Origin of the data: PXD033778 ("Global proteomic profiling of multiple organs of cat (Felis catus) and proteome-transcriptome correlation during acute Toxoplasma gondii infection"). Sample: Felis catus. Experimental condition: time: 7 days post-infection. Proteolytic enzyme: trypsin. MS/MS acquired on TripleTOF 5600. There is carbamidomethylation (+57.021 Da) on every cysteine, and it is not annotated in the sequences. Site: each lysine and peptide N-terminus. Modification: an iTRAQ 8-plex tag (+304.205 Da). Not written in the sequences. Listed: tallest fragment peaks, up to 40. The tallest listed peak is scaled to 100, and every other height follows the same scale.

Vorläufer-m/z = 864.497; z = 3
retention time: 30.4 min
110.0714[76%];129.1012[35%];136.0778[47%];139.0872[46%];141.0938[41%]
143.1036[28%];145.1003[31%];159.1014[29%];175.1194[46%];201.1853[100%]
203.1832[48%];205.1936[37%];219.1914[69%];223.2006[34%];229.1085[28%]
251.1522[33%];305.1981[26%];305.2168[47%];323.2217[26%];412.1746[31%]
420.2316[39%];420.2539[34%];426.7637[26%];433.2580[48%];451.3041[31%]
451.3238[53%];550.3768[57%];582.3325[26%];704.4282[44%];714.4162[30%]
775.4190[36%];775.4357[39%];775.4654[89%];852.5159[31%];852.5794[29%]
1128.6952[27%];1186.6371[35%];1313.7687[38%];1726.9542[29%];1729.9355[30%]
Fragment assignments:
451.3238 y1
550.3768 y2
704.4282 b4
775.4654 b5
1186.6371 b9
110.0714 Imm-H
136.0778 Imm-Y
305.2168 intact tag
Possible sequences:
#1 QTGLAPGQEYEISLHIVK (confidence 0.90)
Modifications: only the fixed ones
Elemental formula: C103[13C]14H191N29[15N]2O34
Bonds covered: 5 of 17
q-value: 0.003